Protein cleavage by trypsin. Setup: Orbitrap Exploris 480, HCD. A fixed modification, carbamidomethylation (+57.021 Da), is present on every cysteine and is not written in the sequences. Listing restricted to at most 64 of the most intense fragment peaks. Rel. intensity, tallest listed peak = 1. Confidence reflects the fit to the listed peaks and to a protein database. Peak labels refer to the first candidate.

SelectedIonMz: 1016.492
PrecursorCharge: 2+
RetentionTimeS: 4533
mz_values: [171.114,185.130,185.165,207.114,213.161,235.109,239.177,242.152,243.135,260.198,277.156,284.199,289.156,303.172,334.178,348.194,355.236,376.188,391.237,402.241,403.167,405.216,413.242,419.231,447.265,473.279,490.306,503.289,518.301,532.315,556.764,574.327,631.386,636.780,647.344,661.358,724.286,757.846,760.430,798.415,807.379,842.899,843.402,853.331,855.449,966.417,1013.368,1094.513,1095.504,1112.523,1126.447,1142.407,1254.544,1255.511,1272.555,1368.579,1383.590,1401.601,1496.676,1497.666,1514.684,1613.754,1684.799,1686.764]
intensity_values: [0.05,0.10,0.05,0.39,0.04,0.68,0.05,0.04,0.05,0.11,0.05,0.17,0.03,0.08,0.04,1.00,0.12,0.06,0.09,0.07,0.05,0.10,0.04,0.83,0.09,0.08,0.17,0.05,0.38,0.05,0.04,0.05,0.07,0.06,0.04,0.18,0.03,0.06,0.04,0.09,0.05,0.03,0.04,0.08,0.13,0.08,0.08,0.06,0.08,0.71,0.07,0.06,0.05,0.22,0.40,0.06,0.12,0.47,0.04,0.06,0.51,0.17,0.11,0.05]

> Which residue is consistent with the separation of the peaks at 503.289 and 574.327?
The difference is 71.038, which corresponds to alanine (A), residue mass 71.037.

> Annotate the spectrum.
int. AV 171.114 | int. LA 185.130 | int. VI-28 185.165 | a2 207.114 | int. VI 213.161 | b2 235.109 | int. IE 243.135 | y2 260.198 | int. YL 277.156 | int. LAV 284.199 | b3 348.194 | a4 391.237 | int. IEC 403.167 | int. AVIE 413.242 | b4 419.231 | int. YLAV 447.265 | a5 490.306 | y4 503.289 | b5 518.301 | y10^2+ 556.764 | y5 574.327 | b6 631.386 | y11^2+ 636.780 | y6 661.358 | y13^2+ 757.846 | b7 760.430 | y7 798.415 | y14^2+ 807.379 | y15^2+ 842.899 | y15^2+ isotope 843.402 | y10-18 1094.513 | y10-17 1095.504 | y10 1112.523 | y11-18 1254.544 | y11 1272.555 | y12-18 1383.590 | y12 1401.601 | y13-18 1496.676 | y13-17 1497.666 | y13 1514.684 | y14 1613.754 | y15 1684.799

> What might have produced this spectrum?
AYLAVIECPCGHSANEIK
Reliability: almost certain, 99%